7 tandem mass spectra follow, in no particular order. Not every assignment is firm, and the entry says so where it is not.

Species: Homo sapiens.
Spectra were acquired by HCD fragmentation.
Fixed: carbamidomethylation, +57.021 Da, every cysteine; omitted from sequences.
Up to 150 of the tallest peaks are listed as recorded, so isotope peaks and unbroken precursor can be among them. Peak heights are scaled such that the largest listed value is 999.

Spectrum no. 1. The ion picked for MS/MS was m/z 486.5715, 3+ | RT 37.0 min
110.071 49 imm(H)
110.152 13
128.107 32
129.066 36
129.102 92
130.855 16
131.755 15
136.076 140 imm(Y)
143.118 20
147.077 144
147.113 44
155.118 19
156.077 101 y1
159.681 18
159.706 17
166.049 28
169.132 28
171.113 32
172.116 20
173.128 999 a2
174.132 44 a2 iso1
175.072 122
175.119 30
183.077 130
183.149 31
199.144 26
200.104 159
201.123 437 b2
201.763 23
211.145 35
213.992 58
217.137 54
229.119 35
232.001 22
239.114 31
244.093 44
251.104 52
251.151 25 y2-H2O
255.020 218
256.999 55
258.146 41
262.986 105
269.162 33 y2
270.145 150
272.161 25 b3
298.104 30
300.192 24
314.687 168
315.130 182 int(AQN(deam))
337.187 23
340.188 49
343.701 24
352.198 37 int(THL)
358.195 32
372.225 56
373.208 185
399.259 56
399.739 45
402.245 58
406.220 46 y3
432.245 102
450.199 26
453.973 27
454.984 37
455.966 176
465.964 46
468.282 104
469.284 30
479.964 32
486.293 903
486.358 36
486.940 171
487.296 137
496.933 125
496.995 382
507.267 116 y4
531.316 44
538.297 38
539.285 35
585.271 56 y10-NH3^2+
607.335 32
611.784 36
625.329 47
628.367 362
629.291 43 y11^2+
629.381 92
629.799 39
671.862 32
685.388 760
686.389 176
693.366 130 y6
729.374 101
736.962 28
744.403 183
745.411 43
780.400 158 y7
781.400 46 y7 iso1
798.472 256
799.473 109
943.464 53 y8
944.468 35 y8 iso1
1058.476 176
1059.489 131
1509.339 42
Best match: TVAQN(deam)YSSVTHLH
Confidence in the match: 90%
Runners-up: TVAQ(deam)NYSSVTHLH (prob. 10%)
Error: -1.4 ppm

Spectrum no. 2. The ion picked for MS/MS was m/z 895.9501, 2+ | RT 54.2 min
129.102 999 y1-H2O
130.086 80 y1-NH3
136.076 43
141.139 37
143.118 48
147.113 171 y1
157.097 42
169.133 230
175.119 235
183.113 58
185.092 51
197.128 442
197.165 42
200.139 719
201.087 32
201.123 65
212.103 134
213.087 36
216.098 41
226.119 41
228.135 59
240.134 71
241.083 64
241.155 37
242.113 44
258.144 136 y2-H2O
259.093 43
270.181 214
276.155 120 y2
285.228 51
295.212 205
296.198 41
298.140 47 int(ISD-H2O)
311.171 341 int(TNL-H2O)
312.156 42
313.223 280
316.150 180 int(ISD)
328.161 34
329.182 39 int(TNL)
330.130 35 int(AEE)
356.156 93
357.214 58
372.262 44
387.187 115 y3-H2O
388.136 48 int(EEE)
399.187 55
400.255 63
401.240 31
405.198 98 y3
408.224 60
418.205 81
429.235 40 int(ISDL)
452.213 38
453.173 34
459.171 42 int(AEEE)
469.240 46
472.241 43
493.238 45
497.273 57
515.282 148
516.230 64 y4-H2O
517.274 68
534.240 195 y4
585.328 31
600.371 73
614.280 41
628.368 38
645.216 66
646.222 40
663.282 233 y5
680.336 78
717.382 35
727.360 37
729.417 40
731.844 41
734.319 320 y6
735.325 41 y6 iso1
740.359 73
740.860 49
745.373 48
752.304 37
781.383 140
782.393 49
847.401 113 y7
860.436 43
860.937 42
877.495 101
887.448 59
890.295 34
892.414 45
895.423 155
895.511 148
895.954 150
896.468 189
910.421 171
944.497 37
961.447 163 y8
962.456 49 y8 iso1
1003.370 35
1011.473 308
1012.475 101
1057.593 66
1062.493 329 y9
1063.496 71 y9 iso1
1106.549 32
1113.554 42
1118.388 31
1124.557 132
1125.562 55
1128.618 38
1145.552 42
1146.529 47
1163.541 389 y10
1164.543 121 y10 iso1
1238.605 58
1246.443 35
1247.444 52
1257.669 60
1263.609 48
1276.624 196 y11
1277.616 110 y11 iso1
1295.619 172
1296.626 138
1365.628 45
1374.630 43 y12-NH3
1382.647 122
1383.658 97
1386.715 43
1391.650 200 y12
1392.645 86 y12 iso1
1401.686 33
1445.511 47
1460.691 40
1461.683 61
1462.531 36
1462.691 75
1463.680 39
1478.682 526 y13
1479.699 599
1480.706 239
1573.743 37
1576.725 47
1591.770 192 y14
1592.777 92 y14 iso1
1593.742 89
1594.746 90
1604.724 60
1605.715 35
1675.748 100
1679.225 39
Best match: (carb)-RISDLTTNLAEEEEK
Confidence in the match: 90%
Runners-up: none
Error: +9.1 ppm

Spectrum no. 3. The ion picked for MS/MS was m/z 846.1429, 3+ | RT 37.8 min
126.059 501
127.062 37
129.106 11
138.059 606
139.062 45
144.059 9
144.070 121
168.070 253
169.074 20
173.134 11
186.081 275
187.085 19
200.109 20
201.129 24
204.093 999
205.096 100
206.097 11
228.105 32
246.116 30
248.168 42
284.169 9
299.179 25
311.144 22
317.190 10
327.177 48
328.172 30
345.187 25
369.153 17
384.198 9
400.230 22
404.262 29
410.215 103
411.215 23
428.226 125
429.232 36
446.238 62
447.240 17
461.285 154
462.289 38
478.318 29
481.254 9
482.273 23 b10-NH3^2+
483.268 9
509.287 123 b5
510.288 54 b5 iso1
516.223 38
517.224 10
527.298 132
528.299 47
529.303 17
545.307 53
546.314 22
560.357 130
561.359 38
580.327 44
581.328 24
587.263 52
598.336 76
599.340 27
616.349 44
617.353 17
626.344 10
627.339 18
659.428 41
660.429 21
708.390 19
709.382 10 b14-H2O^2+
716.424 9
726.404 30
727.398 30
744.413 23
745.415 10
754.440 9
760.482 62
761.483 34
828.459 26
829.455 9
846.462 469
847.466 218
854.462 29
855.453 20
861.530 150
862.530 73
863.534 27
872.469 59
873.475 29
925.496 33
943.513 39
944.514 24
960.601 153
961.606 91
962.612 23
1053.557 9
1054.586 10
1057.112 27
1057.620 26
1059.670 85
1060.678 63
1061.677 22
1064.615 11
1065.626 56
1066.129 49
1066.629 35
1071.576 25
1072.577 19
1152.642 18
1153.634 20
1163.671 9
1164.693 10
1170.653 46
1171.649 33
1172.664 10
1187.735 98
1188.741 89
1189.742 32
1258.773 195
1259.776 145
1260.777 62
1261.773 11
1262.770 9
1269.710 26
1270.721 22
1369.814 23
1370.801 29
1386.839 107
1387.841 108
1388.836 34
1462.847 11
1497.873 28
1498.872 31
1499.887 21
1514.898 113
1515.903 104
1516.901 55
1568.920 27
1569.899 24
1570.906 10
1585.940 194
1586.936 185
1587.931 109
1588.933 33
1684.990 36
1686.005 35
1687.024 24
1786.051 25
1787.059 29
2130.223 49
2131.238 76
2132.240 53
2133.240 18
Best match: VHKSGTVTVAQQAQVVTTVVGGVTK(ac)
Confidence in the match: 45%
Runners-up: (ac)-VHKSGTVTVAQQAQVVTTVVGGVTK (prob. 15%)

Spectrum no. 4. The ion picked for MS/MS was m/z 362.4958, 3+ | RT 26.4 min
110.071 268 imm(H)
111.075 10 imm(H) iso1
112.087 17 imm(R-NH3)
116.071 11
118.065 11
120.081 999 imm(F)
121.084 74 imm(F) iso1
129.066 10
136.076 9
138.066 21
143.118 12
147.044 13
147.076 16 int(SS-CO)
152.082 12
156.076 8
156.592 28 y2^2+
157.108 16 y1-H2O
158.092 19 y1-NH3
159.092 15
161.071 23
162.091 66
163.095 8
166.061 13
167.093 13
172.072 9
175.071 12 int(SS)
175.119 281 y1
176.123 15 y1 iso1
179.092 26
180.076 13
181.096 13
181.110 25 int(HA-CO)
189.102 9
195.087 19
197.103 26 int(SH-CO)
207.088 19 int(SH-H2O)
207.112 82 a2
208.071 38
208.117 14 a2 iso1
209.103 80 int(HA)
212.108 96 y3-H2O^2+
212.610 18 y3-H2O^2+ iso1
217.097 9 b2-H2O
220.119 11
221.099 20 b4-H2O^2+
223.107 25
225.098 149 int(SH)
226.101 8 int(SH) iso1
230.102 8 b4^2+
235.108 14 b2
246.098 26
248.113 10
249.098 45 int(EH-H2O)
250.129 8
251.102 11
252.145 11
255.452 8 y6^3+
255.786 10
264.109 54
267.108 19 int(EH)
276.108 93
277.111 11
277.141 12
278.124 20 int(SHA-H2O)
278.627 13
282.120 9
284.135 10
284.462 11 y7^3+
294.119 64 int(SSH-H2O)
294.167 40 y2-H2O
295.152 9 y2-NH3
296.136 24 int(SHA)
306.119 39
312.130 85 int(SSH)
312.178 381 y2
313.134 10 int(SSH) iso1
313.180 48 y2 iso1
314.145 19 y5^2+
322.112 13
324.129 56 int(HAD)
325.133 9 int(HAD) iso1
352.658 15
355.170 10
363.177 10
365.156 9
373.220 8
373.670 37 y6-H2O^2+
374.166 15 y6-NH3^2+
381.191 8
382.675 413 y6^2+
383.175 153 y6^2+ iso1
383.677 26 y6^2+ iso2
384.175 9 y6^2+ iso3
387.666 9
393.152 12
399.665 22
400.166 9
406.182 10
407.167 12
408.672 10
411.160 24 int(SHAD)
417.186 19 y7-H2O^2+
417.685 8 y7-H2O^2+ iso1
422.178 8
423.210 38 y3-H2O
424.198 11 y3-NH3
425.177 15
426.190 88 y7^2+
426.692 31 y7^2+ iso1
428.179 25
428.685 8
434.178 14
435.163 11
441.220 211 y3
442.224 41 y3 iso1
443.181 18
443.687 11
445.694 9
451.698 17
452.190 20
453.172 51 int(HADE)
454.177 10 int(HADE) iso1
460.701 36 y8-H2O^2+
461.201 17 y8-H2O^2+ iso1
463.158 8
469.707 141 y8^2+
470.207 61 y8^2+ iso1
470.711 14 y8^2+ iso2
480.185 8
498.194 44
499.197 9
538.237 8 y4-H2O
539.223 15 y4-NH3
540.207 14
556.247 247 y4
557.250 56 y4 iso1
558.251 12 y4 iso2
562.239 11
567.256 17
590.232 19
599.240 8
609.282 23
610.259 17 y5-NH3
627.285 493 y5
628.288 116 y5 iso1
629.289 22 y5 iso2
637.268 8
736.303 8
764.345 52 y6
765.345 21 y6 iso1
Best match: FSSHADEHR
Confidence in the match: 99%
Runners-up: none
Error: -2.8 ppm

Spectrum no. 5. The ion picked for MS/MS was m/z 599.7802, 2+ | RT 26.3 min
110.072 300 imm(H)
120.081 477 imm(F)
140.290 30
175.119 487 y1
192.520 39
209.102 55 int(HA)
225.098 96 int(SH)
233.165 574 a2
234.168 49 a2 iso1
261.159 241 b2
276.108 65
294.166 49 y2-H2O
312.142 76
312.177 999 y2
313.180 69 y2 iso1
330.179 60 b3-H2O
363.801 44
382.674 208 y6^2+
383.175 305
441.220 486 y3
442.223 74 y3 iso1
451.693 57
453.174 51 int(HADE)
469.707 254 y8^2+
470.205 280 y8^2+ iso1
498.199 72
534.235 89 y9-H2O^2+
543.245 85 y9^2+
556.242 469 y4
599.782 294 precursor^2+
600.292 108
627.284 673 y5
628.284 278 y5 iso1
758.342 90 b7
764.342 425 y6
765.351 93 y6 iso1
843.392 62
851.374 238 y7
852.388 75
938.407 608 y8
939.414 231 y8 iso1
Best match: LFSSHADEHR
Confidence in the match: 99%
Runners-up: none
Error: -5.7 ppm

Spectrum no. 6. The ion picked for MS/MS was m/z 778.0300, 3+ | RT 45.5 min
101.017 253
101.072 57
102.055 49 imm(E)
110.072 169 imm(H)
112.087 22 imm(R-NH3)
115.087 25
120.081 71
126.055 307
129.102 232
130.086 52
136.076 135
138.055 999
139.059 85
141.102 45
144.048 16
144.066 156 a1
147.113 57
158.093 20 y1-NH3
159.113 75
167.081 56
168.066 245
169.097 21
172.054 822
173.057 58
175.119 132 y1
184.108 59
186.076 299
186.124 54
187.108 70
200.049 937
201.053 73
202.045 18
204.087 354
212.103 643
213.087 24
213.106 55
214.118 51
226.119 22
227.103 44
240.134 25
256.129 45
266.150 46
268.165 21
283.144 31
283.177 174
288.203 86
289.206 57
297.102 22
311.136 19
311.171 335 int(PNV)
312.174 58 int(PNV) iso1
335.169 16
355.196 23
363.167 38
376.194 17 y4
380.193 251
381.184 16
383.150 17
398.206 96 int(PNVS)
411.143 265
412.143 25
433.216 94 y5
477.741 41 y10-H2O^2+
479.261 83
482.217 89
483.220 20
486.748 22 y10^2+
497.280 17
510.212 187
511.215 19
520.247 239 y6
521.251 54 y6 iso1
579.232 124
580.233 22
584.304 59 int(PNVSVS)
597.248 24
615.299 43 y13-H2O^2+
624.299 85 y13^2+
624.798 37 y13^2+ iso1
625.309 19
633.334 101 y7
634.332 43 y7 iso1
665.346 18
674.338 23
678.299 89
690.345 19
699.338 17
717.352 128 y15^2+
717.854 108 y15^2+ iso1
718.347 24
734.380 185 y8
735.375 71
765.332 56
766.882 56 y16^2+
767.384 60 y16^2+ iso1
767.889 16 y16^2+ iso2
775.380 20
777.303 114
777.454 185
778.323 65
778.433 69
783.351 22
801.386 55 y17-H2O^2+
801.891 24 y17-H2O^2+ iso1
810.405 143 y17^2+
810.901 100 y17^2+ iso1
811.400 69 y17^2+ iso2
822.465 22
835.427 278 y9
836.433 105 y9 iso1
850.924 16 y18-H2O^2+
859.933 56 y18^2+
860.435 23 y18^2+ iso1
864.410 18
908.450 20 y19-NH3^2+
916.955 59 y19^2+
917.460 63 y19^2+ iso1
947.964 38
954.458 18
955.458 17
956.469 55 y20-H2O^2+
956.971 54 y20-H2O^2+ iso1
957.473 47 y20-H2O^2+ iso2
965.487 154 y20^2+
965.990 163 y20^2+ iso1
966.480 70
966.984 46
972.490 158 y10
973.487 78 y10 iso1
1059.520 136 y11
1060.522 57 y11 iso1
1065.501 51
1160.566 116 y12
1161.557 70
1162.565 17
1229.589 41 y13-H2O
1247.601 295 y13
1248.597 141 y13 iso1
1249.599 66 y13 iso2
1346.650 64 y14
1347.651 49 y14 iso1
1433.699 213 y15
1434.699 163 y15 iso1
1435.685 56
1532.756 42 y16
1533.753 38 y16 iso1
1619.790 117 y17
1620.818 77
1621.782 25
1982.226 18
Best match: (ac)-ECAPNVSVSVSTSHTTISGGGSR
Confidence in the match: 99%
Runners-up: none
Error: -3.4 ppm

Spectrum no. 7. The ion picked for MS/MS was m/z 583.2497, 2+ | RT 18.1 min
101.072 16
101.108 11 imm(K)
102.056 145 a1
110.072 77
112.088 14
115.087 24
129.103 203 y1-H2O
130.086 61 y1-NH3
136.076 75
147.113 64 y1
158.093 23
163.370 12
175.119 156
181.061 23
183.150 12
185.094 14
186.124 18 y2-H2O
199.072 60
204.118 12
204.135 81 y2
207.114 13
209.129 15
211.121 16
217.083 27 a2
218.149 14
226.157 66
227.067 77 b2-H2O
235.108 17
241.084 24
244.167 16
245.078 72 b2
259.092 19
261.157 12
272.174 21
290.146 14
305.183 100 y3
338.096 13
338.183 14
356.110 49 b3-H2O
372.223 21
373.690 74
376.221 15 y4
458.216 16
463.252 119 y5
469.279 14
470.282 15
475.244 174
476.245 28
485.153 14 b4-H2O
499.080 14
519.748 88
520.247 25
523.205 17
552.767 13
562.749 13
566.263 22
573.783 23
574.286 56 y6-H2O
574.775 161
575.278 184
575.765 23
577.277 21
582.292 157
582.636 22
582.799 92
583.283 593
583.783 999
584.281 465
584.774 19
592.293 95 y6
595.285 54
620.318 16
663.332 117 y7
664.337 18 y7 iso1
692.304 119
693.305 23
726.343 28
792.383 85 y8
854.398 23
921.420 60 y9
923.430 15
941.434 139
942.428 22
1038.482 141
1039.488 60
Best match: EDEEAESATGK
Confidence in the match: 99%
Runners-up: none
Error: +5.7 ppm